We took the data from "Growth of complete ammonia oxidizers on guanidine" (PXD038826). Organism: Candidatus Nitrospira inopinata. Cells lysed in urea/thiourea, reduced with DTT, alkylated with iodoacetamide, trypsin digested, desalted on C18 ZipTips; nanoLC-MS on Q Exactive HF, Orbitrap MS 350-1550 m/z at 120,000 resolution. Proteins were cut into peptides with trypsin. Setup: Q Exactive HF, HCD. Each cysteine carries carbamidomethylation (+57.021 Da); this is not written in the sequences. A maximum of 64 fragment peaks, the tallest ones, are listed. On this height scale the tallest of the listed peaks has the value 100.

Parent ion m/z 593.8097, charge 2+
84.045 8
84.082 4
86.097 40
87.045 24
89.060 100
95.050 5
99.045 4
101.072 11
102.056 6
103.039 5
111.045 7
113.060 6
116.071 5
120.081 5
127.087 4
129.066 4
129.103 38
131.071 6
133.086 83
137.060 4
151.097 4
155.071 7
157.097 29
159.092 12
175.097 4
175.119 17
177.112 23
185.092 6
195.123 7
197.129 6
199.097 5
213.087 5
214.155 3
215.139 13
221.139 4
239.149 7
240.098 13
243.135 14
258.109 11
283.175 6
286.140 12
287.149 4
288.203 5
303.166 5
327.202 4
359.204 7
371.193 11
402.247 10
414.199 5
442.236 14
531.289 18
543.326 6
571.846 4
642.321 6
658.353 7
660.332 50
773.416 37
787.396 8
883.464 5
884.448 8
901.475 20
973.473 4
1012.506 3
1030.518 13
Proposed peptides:
1) [Carbamyl]-LEQIEENLR, probability 0.85
Elemental formula: C49H83N15O19
Precursor mass error: +5.0 ppm
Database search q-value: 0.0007
From protein: Hydroxylamine dehydrogenase (hao, A0A0S4KTM8)
Residues: 144-152
Protein's organism: Candidatus Nitrospira
Measured neutral mass: 1185.605 Da
Ions assigned: 84.045 imm E-H2O; 86.097 imm L/I; 101.072 imm Q; 102.056 imm E; 129.103 a1; 157.097 b1; 175.119 y1; 286.140 b2; 288.203 y2; 371.193 int(EQI); 402.247 y3; 414.199 b3; 442.236 y7-H2O++; 531.289 y4; 642.321 y5-H2O; 660.332 y5; 773.416 y6; 883.464 y7-H2O; 884.448 y7-NH3; 901.475 y7; 1030.518 y8